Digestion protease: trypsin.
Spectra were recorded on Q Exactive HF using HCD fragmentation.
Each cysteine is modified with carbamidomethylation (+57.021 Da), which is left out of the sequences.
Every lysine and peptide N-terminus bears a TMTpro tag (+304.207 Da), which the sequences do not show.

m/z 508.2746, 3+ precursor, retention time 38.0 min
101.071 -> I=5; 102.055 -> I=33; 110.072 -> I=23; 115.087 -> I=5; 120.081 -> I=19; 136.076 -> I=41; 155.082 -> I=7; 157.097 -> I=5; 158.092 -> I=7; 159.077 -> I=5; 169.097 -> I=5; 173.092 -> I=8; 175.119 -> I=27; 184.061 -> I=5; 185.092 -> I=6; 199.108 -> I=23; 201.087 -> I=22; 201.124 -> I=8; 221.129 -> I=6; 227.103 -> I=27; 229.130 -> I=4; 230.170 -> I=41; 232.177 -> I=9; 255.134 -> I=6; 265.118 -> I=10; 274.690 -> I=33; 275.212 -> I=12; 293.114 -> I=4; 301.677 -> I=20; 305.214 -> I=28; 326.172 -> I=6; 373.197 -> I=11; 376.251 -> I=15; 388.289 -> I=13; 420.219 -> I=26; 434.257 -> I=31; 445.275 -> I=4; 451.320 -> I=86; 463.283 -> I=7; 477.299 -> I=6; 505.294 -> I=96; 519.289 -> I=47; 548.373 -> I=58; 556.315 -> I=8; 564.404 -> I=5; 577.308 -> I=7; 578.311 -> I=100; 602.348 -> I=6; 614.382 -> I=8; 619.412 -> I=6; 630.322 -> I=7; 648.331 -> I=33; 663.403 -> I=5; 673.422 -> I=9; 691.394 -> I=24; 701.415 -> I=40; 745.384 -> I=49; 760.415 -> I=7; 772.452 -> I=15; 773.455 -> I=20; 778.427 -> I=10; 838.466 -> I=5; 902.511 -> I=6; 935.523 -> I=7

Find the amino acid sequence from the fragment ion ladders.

Taking the precursor at m/z 508.2746 with its charge of 3+, we get a neutral mass of 1521.802 Da.

y fragments, read from the C-terminus, starting with one water and one proton (19.018):
y1 175.119: +156.101 = R
y(n) 420.219: +245.100 = tentatively M + N, order unknown
y(n) 519.289: +99.070 = V
y(n) 648.331: +129.042 = E
y(n) 745.384: +97.053 = P
From the last y ion up to MH+: 777.43 = an unassigned stretch

b series, reading in from the N-terminus, initial value a proton (1.007):
b1 376.251: +375.244 = A with the terminal +304.21
b2 463.283: +87.032 = S
b3 578.311: +115.028 = D
b4 691.394: +113.083 = L/I
b5 778.427: +87.033 = S

The steps fix ASDLSPEV(245.100 Da)R, where a mass stands for residues that they leave open. I and L are not distinguished.

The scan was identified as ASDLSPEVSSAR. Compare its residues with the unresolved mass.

SSA weighs 245.101, for the gap of 245.100.
The peptide's calculated mass is 1521.796 Da.

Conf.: 0.99
Annotated peaks: 175.12 y1; 420.22 y4; 519.29 y5; 648.33 y6; 745.38 y7; 373.20 y7(2+); 376.25 b1; 463.28 b2; 578.31 b3; 691.39 b4; 778.43 b5; 158.09 y1-17; 229.13 y2-17; 630.32 y6-18; 445.28 b2-18; 760.42 b5-18; 663.40 a4; 326.17 internal PEV; 102.06 imm. E; 305.21 tag ion
Likely interfering peptide: EAPVAEAPK [z=3] - 451.32 y1; 505.29 b2; 548.37 y2; 602.35 b3; 619.41 y3; 701.42 b4; 772.45 b5